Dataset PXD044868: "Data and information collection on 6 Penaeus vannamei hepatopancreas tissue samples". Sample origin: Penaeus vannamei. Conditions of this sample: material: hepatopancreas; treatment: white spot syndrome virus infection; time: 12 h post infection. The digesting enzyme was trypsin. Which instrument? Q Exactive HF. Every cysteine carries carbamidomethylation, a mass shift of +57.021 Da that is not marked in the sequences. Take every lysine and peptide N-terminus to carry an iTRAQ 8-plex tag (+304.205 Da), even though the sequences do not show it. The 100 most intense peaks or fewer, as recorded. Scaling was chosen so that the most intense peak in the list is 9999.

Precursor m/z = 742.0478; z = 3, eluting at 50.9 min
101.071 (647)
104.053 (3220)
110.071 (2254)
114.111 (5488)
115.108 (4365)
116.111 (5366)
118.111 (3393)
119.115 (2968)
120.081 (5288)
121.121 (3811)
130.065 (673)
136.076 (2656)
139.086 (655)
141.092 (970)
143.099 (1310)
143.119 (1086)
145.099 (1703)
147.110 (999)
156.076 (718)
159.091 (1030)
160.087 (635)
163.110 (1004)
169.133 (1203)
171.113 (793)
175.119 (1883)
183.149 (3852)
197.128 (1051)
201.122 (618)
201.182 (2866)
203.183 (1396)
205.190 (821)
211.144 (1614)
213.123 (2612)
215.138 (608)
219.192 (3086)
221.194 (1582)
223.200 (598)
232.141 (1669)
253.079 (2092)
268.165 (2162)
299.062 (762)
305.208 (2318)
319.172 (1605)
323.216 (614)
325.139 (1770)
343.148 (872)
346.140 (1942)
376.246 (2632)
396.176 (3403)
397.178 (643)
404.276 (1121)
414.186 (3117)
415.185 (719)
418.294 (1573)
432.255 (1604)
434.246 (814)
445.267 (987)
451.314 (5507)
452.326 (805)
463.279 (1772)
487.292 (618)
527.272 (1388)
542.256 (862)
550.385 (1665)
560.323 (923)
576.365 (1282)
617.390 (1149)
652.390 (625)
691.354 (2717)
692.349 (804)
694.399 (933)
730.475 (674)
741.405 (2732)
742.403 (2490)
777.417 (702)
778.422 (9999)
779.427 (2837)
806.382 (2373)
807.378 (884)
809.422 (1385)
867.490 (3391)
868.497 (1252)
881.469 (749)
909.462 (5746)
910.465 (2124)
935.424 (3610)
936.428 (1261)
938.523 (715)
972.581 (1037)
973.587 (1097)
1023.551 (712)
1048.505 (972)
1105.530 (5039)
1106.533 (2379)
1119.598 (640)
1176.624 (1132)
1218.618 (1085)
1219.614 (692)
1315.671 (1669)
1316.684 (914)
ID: ASISDMPIGIEDMQLSGR
Match probability: 0.99
Next best: none in contention
Mods: only the fixed ones
Formula: C86[13C]7H158N25[15N]O32S2
Monoisotopic mass: 2223.1182 Da
Precursor mass error: +1.5 ppm
Explained intensity: 49%
Bonds covered: 16 of 17
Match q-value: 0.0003
From protein: SMP-LTD domain-containing protein (C7M84_014102, A0A3R7MR53)
Protein positions: 90-107
Measured neutral mass: 2223.122 Da
Matched peaks:
y1 +R: 175.119
y2 +G: 232.141
y3 +S: 319.172
y3²⁺: 160.087
y4 +L: 432.255
y5 +Q: 560.323
y6 +M: 691.354
y7 +D: 806.382
y8 +E: 935.424
y9 +I: 1048.505
y10 +G: 1105.530
y11 +I: 1218.618
y12 +P: 1315.671
b1 +A: 376.246
b2 +S: 463.279
b3 +I: 576.365
b5 +SD: 778.422
b6 +M: 909.462
b8 +PI: 1119.598
b9 +G: 1176.624
b2-H2O: 445.267
a6: 881.469
int PIG: 268.165
immonium Q: 101.071
immonium M: 104.053
tag reporter: 114.111
tag reporter: 115.108
tag reporter: 116.111
tag reporter: 118.111
tag reporter: 119.115
tag reporter: 121.121
b5 iso1: 779.427
y7 iso1: 807.378
b6 iso1: 910.465
y8 iso1: 936.428
y10 iso1: 1106.533
y11 iso1: 1219.614
y12 iso1: 1316.684